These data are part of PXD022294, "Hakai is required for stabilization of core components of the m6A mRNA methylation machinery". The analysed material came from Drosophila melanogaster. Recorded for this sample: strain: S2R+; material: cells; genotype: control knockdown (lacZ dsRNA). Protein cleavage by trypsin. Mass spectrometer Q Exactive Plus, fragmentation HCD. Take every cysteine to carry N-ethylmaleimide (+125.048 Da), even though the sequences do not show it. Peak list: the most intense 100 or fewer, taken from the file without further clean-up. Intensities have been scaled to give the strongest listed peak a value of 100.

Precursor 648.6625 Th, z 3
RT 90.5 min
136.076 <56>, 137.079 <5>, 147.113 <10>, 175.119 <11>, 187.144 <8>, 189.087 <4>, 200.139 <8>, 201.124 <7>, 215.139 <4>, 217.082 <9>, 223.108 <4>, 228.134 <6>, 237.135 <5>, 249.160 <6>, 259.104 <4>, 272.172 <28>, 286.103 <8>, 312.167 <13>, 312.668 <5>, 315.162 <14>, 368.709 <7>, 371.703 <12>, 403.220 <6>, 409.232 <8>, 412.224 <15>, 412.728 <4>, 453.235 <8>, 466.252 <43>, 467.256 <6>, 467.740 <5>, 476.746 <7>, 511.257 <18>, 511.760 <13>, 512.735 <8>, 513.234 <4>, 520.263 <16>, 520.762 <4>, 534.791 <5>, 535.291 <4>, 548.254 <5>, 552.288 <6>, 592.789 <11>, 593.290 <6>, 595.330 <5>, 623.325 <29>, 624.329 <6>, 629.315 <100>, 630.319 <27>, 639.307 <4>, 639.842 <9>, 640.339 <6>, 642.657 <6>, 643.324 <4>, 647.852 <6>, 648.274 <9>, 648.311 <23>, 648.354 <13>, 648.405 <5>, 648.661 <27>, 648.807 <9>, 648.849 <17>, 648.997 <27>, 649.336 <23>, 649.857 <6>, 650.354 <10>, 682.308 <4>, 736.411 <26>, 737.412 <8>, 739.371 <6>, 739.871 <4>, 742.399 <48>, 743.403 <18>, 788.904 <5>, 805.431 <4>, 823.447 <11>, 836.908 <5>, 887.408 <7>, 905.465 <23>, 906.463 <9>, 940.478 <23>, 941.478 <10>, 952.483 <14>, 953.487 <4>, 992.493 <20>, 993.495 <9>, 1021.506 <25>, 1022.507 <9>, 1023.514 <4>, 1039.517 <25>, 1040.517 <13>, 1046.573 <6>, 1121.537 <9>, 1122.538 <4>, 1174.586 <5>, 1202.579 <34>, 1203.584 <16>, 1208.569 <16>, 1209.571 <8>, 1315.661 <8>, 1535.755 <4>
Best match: RPPSNALSESYIYGHPR
Probability: 99%
Chemical formula: C86H130N26O26; Calculated monoisotopic mass: 1942.9650 Da; Precursor mass error: +0.4 ppm; Intensity explained: 79%; Backbone bonds with an ion: 12 of 16; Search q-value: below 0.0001
Explained peaks:
y5: 629.315
Y immonium: 136.076
y6: 742.399
y4: 466.252
b11: 1202.579
b6: 623.325
y2: 272.172
precursor 3+: 648.661
precursor 3+ isotope: 648.997
y5 isotope: 630.319
b7: 736.411
b10-H2O: 1021.506
b10: 1039.517
precursor 3+ 2nd isotope: 649.336
y7: 905.465
y8: 992.493
y6 isotope: 743.403
b10-H2O 2+: 511.257
b10 2+: 520.263
b11 isotope: 1203.584
y10: 1208.569
b8 2+: 412.224
b9: 952.483
y5 2+: 315.162
b10-H2O 2+ isotope: 511.760
b6 2+: 312.167
b10 isotope: 1040.517
y6 2+: 371.703
b11-H2O 2+: 592.789
y1: 175.119
b8: 823.447
internal-SE: 217.082
y8 isotope: 993.495
y7 isotope: 906.463
b10-H2O isotope: 1022.507
y9: 1121.537
b7 isotope: 737.412
y7 2+: 453.235
b12: 1315.661
y3: 409.232
y10 isotope: 1209.571
internal-LS: 201.124
b7 2+: 368.709
b9 2+: 476.746
y4 isotope: 467.256
b6 isotope: 624.329
b8-H2O 2+: 403.220
b5: 552.288
precursor-H2O 3+: 642.657
b11-H2O 2+ isotope: 593.290
Y immonium isotope: 137.079
a11: 1174.586
b9-H2O 2+: 467.740
b15 2+: 836.908
b6 2+ isotope: 312.668
b2-NH3: 237.135
a6: 595.330
b8-H2O: 805.431
b10 2+ isotope: 520.762
y9 isotope: 1122.538
b14: 1535.755
internal-SE-CO: 189.087
b8 2+ isotope: 412.728
b10-H2O 2nd isotope: 1023.514
b9 isotope: 953.487